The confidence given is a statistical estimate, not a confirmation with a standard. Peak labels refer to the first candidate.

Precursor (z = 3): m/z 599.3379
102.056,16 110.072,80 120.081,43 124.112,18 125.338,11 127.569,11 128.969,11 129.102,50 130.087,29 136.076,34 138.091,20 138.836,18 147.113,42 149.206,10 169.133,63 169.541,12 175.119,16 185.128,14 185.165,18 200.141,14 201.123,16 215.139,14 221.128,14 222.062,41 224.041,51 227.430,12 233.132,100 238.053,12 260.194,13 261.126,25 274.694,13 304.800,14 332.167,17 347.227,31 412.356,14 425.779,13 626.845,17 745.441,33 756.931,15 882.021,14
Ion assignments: {"147.113": "y1", "260.194": "y2", "347.227": "y3", "745.441": "y7", "626.845": "y11++", "261.126": "b2", "129.102": "y1-H2O", "130.087": "y1-NH3", "233.132": "a2", "102.056": "imm. E", "110.072": "imm. H"}
Matches:
  M(+15.99)LALVHQELGVELSLK (highly likely, 90%)
Calculated monoisotopic mass: 1794.9914 Da
Precursor mass error: +0.3 ppm
Matched intensity: 43%
Cleavages seen: 6 of 15
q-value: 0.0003
Source protein: Surfactin synthase subunit 1 (srfAA, P27206)
Protein's organism: Bacillus subtilis
Measured neutral mass: 1794.992 Da
Residues whose order the peaks leave open: M1-L2, A3-V5, H6-L9, G10-L13

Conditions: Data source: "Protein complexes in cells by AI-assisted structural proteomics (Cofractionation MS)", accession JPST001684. The sample was taken from Bacillus subtilis subsp. subtilis str. 168. Conditions of this sample: strain: 168. Proteins were cut into peptides with trypsin. Measured on Q Exactive.